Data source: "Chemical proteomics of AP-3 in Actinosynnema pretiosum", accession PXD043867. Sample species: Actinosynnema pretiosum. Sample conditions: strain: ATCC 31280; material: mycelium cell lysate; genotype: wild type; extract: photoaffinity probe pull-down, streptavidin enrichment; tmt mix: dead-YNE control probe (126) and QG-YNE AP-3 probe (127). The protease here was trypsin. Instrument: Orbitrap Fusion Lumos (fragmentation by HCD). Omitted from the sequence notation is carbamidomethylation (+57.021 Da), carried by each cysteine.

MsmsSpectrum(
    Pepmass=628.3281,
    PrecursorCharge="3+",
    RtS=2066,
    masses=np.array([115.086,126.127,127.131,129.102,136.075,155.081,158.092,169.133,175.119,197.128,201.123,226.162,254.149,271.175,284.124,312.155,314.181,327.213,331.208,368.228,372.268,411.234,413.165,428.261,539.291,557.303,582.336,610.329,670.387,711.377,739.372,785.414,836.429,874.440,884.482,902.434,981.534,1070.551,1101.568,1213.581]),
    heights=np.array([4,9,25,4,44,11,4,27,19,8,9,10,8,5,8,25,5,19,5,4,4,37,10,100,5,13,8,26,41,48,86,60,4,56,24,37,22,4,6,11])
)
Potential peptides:
1. GLRPGEEYPVDLEPGVR (0.99)
Mods: none
Elemental formula: C83H131N23O27
Error: +2.1 ppm
Matched intensity: 90%
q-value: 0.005
From protein: Pyruvate carboxylase (KCV87_26065, A0AA45R2K7)
Precursor neutral mass: 1881.962 Da
Peptide ends: one end was not made by the enzyme
Residues the ladder does not order: G1-R3, P4-E6, G15-V16
Peak assignments: 136.075 = imm(Y), 155.081 = internal PG, 158.092 = y1-17, 169.133 = internal PV-28, 175.119 = y1, 197.128 = internal PV, 254.149 = internal PGV, 284.124 = internal PGE, 312.155 = internal PVD, 314.181 = y3-17, 327.213 = b3, 331.208 = y3, 411.234 = y4-17, 413.165 = internal PGEE, 428.261 = y4, 539.291 = y5-18, 557.303 = y5, 582.336 = a6, 610.329 = b6, 670.387 = y6, 711.377 = a7, 739.372 = b7, 785.414 = y7, 874.440 = a8, 884.482 = y8, 902.434 = b8, 981.534 = y9, 1213.581 = b11